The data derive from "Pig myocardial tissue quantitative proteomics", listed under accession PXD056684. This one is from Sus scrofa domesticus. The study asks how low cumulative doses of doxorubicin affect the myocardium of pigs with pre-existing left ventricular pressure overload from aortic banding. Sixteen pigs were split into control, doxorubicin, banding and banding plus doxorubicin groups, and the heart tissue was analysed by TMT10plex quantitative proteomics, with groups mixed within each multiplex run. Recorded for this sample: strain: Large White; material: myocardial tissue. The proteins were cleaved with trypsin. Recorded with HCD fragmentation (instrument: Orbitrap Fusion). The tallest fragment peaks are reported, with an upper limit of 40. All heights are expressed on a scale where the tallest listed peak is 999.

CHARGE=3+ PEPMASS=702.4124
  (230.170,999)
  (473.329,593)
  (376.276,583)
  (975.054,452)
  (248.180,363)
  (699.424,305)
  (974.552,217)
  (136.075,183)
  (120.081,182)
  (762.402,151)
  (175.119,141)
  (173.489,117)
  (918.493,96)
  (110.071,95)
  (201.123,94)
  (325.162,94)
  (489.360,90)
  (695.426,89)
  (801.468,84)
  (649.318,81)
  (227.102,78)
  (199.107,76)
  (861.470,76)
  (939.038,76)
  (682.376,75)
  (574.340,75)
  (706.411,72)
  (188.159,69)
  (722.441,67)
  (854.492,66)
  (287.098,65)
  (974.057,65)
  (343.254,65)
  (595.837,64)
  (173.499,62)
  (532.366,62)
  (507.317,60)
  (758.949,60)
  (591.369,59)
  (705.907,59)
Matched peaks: 376.276: y1; 532.366: y3; 695.426: y4; 591.369: y6^2+; 682.376: b4; 705.907: b8^2+; 507.317: a3; 120.081: immonium F; 136.075: immonium Y; 230.170: intact tag; 706.411: b8^2+ 13C
Sequence: (tmt)-FSAFLEK(tmt)EYGVK(tmt) [0.90]
Mass error: -1.1 ppm | Bond coverage: 5 of 11
Looks chimeric with: (tmt)-GM(ox)NTLVGYDLVPEPK(tmt) [z=3] - 473.329: y2; 649.318: b4; 699.424: y4; 762.402: b5; 861.470: b6; 918.493: b7